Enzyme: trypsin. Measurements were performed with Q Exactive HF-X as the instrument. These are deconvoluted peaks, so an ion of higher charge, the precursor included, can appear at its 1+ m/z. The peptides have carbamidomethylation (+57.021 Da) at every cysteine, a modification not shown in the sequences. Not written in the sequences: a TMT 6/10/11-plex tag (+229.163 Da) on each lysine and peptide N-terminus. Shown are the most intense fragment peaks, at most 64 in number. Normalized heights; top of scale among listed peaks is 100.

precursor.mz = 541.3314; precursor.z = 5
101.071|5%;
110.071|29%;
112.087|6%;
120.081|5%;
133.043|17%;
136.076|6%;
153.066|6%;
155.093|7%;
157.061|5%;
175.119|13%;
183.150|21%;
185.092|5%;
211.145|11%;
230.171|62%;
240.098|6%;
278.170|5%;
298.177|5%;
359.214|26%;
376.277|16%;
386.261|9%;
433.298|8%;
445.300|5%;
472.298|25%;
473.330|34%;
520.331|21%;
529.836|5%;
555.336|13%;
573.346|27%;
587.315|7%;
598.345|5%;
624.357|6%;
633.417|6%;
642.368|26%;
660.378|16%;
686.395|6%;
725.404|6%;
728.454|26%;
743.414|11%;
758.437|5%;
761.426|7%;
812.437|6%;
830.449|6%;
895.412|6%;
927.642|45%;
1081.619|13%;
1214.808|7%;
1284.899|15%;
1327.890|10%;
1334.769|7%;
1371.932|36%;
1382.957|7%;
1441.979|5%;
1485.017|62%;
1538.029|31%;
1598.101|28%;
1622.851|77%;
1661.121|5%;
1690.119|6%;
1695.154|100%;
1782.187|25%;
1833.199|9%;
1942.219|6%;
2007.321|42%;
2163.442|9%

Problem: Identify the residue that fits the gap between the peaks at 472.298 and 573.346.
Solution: Here the gap is 101.048, a match for threonine (T) with its residue mass of 101.048.

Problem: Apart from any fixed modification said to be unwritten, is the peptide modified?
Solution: Modifications to report: none.

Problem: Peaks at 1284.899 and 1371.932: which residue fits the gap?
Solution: The difference is 87.033, which corresponds to serine (S), residue mass 87.032.

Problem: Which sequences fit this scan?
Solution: ELTSTCSPIISKPKPK (confidence 0.99)

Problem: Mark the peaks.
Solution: 1695.15 y9, 1485.02 y7, 230.17 whole tag, 927.64 y4, 1371.93 y6, 473.33 y2, 1598.10 y8, 573.35 b3, 359.21 b1, 642.37 b4-H2O, 1782.19 y10, 472.30 b2, 183.15 internal-PI-CO, 133.04 imm(C(cam)), 376.28 y1, 660.38 b4, 1284.90 y5, 555.34 b3-H2O, 211.15 internal-PI, 743.41 b5-H2O, 761.43 b5, 1942.22 y11, 445.30 internal-SK, 298.18 internal-SPI, 185.09 internal-SP